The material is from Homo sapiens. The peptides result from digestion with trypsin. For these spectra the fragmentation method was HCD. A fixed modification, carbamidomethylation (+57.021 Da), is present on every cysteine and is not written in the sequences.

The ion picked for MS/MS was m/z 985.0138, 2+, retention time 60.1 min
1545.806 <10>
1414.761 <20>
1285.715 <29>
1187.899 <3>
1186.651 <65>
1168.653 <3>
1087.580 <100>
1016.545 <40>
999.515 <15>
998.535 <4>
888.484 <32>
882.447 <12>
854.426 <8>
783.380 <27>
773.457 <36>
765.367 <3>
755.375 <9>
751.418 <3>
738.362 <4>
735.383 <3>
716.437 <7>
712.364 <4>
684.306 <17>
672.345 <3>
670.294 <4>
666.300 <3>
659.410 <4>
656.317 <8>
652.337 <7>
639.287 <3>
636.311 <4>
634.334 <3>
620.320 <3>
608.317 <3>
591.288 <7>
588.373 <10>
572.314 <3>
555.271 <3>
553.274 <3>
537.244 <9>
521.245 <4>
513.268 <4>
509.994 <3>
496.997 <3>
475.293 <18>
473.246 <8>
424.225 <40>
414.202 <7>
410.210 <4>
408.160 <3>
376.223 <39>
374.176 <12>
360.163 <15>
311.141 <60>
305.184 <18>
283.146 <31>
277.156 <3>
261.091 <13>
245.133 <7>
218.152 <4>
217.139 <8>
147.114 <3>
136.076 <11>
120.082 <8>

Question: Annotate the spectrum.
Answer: 120.082 is immonium F; 136.076 is immonium Y; 147.114 is y1; 217.139 is int(LM-CO); 218.152 is y2; 245.133 is int(LM); 261.091 is int(ME); 277.156 is int(YL); 283.146 is a2; 305.184 is y3; 311.141 is b2; 360.163 is int(MEV); 374.176 is int(LME); 376.223 is y4; 414.202 is int(VAQD); 424.225 is b3; 473.246 is int(LMEV); 475.293 is y5; 537.244 is int(YLME); 555.271 is b4; 588.373 is y6; 656.317 is a5; 659.410 is y7; 666.300 is b5-H2O; 684.306 is b5; 716.437 is y8; 765.367 is b6-H2O; 773.457 is y9; 783.380 is b6; 882.447 is b7; 888.484 is y10; 998.535 is y11-H2O; 999.515 is y11-NH3; 1016.545 is y11; 1087.580 is y12; 1168.653 is y13-H2O; 1186.651 is y13; 1285.715 is y14; 1414.761 is y15; 1545.806 is y16

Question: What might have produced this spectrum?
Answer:
1. FYLMEVVAQDGGALVASAK | 99%

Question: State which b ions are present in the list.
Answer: b2, b3, b4, b5, b6 and b7.